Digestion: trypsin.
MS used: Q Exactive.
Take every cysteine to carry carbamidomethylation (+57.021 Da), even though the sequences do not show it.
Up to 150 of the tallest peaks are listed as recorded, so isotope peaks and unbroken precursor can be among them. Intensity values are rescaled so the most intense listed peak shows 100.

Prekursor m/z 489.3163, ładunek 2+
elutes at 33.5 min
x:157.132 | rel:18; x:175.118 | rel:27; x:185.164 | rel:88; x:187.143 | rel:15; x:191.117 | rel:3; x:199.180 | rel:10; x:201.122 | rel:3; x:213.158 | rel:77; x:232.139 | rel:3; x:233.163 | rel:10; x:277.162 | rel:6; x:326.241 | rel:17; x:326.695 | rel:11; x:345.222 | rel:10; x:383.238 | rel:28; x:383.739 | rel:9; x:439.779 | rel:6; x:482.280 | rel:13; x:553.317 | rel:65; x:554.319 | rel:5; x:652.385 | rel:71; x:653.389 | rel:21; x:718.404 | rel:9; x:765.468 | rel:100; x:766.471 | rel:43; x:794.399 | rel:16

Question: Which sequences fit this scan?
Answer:
- VIIVAHLGR - 0.99

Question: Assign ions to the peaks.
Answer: 175.118 [y1], 232.139 [y2], 345.222 [y3], 482.280 [y4], 553.317 [y5], 277.162 [y5(2+)], 652.385 [y6], 326.695 [y6(2+)], 765.468 [y7], 383.238 [y7(2+)], 439.779 [y8(2+)], 213.158 [b2], 326.241 [b3], 185.164 [a2], 383.739 [y7(2+) M+1], 554.319 [y5 M+1], 653.389 [y6 M+1], 766.471 [y7 M+1]

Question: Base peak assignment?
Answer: m/z 765.468 represents y7, namely the last 7 residues (IVAHLGR), charge 1+.

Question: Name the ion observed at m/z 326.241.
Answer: m/z 326.241 = b3; the first 3 residues (VII), charge 1+.